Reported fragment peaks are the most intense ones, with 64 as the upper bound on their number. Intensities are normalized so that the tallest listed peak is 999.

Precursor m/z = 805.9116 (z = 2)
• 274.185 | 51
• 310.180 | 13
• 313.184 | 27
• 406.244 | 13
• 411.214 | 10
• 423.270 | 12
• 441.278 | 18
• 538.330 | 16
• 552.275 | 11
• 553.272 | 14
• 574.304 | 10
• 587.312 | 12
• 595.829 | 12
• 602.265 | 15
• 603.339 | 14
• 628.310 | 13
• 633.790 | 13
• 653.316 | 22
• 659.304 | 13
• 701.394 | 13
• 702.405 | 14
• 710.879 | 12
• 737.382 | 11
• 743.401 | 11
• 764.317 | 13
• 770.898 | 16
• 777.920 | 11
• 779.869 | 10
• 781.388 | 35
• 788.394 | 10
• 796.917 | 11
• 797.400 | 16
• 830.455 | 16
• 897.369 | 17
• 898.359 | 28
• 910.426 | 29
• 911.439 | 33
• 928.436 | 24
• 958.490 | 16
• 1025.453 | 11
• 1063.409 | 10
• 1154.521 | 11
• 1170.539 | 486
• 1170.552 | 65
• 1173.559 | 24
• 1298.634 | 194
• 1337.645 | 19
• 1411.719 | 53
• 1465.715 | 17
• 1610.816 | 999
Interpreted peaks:
ion	m/z
y2 +VR	274.185
y4 +YD	552.275
y5 +T	653.316
y6 +Q	781.388
y7 +E	910.426
y9 +PY	1170.539
y10 +K	1298.634
y11 +L	1411.719
b3 +AQL	313.184
b4 +K	441.278
b5 +P	538.330
b6 +Y	701.394
b7 +E	830.455
b8 +Q	958.490
b11 +TYD	1337.645
b4-H2O	423.270
parent-H2O^2	796.917
parent-NH3^2	797.400
parent	1610.816
Candidates, best first:
  AQLKPYEQTYDVR | near certain
Modified residues: none; Formula: C72H111N19O23; Share of listed intensity explained: 80%; Cleavages seen: 9 of 12; Species: Mus musculus; Precursor neutral mass: 1609.809 Da; Order not fixed by the main ion series: A1-Q2, Y10-D11, V12-R13

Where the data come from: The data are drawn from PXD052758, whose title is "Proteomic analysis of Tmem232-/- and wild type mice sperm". Sample origin: Mus musculus. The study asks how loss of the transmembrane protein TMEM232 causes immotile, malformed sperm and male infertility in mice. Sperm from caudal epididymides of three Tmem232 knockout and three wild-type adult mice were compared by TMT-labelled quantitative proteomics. Experimental condition: material: sperm from caudal epididymis; time: 8 weeks old; multiplexed genotypes: Tmem232 knockout and wild type. Peptides were produced with trypsin as the protease. What were the spectra measured on? timsTOF Pro. Note that fragments of known charge are reported as if singly charged.